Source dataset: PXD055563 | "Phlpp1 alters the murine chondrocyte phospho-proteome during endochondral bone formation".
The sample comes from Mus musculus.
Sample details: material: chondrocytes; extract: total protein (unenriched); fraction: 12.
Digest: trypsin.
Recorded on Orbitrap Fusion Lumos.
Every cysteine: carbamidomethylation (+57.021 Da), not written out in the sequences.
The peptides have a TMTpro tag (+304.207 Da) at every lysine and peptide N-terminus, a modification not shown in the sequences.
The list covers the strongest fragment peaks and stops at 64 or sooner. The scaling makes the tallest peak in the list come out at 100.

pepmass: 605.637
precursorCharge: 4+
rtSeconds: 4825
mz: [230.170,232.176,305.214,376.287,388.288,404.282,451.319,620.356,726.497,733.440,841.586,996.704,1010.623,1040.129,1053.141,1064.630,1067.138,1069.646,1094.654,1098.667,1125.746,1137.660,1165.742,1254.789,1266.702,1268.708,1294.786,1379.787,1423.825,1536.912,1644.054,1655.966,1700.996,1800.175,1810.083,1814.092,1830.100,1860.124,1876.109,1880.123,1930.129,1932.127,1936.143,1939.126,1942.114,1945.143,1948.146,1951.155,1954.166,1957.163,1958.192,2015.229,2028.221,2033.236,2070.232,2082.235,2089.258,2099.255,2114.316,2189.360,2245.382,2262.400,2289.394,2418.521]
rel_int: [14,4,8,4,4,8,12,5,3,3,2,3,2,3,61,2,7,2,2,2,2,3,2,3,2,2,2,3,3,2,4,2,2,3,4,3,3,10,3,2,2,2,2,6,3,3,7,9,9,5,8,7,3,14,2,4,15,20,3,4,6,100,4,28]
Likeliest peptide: VSELKEELKK - very likely
Mods: only the fixed ones
Formula: C85[13C]28H195N17[15N]8O30
Calculated mass: 2418.5204 Da
Measured neutral mass: 2418.519 Da
Explained peaks:
* 451.319 = y1
* 996.704 = y3
* 1125.746 = y4
* 1254.789 = y5
* 1800.175 = y7
* 404.282 = b1
* 620.356 = b3
* 733.440 = b4
* 1165.742 = b5
* 1294.786 = b6
* 1423.825 = b7
* 1536.912 = b8
* 376.287 = a1
* 305.214 = intact tag